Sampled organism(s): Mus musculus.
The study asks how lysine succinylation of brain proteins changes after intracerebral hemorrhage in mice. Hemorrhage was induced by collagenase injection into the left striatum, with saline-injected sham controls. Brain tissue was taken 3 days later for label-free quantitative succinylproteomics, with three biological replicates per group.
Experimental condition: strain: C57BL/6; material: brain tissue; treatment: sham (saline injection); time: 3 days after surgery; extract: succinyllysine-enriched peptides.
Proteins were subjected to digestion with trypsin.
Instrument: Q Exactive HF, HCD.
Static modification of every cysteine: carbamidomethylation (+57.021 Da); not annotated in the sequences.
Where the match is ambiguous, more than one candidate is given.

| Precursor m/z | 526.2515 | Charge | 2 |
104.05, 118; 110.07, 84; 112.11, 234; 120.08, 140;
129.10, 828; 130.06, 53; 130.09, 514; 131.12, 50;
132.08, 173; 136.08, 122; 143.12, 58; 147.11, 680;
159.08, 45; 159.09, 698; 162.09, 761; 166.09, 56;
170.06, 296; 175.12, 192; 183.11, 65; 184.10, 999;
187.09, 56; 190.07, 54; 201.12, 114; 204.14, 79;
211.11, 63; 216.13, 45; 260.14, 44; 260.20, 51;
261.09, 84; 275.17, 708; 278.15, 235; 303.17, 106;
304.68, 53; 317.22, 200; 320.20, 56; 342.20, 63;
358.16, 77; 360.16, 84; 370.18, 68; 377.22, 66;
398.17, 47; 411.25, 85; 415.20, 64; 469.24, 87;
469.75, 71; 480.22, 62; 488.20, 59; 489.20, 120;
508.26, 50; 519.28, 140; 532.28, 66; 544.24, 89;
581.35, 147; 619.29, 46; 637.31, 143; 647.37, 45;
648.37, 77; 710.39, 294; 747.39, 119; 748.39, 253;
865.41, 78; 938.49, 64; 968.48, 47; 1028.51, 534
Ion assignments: 147.11 (y1) | 278.15 (y2) | 377.22 (y3) | 508.26 (y4) | 637.31 (y5) | 865.41 (y6) | 415.20 (b2) | 544.24 (b3) | 129.10 (y1-H2O) | 130.09 (y1-NH3) | 260.14 (y2-H2O) | 619.29 (y5-H2O) | 398.17 (b2-NH3) | 360.16 (int EMV) | 489.20 (int K[Succinyl]EM) | 104.05 (immonium M) | 159.09 (immonium W)
Candidate sequences:
1. WK[Succinyl]EMVMK, secure, 99%
Formula: C47H74N10O13S2
Calculated monoisotopic mass: 1050.4878 Da
Neutral mass: 1050.488 Da
Order not fixed by the main ion series: none